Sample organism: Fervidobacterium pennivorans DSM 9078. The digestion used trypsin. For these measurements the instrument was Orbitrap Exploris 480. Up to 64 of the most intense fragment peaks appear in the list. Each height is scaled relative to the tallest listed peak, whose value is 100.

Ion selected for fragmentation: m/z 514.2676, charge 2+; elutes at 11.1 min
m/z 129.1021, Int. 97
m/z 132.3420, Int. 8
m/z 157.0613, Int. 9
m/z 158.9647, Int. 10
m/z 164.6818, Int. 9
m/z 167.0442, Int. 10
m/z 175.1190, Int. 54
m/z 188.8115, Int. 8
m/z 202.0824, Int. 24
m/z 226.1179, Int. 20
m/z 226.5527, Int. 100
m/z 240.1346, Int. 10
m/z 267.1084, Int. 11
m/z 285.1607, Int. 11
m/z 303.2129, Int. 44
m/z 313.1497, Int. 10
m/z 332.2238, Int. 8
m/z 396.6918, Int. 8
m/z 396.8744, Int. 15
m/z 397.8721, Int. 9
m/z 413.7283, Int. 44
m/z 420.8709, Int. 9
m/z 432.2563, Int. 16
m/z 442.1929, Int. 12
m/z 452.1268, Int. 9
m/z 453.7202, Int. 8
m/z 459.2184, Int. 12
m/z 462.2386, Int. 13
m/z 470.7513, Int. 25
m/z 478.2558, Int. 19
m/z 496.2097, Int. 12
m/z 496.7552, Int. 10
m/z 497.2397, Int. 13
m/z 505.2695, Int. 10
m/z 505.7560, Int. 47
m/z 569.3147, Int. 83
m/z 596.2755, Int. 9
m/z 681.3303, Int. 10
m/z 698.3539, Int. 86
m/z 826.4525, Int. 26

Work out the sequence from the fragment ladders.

The precursor ion (m/z 514.2676, charge 2+) has a neutral mass of 1026.521 Da.

We read the y series from the C-terminus, starting from water plus a proton (19.018):
y1 175.1190: +156.1012 = R
y2 303.2129: +128.0939 = K
y3 432.2563: +129.0434 = E
y4 569.3147: +137.0584 = H
y5 698.3539: +129.0392 = E
y6 826.4525: +128.0986 = K
From the end of the y ladder to the whole peptide (MH+): 201.08 = a gap that could be N + S

b ladder, starting at 1.007 for a proton, read from the N-terminus:
b2 202.0824: +201.0751 = a gap that could be N + S
b4 459.2184: +257.1360 = a gap that could be A + W, or E + K, or R + T
b5 596.2755: +137.0571 = H
The whole peptide (MH+ - H2O) lies 413.24 above the last b ion, matching a gap of unknown composition

Together the steps give {201.0751}KEHEKR, with each open stretch written as its mass.

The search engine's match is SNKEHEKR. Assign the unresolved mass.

SN weighs 201.075, for the gap of 201.0751.
Total: 1026.521 Da calculated, 1026.521 Da from the precursor.

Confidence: 99%
Ion assignments:
y1	175.12
b2	202.08
int EH	267.11
y4++	285.16
y2	303.21
b3-NH3	313.15
y6++	413.73
y3	432.26
b4-NH3	442.19
b4	459.22
y7-NH3++	462.24
y7++	470.75
prec-NH3++	505.76
y4	569.31
b5	596.28
y5-NH3	681.33
y5	698.35
y6	826.45